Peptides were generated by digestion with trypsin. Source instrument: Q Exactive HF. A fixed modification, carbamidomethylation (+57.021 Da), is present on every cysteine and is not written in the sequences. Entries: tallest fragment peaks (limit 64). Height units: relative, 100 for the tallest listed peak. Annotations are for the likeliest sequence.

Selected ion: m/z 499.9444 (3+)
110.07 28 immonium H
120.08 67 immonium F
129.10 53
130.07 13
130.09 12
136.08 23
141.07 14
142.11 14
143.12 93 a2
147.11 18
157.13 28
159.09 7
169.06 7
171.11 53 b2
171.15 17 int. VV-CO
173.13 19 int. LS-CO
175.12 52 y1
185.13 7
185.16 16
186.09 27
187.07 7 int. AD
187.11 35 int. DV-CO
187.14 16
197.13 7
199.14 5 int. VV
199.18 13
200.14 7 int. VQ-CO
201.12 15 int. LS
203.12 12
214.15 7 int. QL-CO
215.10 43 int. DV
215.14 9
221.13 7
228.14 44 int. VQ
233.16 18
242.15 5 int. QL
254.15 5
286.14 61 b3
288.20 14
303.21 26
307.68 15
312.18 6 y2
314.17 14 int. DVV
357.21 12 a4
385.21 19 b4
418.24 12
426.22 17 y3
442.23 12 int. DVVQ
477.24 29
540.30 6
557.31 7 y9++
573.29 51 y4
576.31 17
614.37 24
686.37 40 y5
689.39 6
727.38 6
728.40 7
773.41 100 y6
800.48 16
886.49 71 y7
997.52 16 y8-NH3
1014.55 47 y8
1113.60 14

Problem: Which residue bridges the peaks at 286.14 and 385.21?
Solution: The interval measures 99.07 and matches valine (V), residue mass 99.07.

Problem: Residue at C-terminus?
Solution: R, arginine.

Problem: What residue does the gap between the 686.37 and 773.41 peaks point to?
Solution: gap=87.04; residue=serine (S); residue mass=87.03

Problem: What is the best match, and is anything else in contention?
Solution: VADVVQLSIFNHR
Estimated confidence: secure
Other contenders: nothing close

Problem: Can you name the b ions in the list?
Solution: b2, b3 and b4.

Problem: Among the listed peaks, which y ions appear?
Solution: y1, y2, y3, y4, y5, y6, y7, y8 and y9.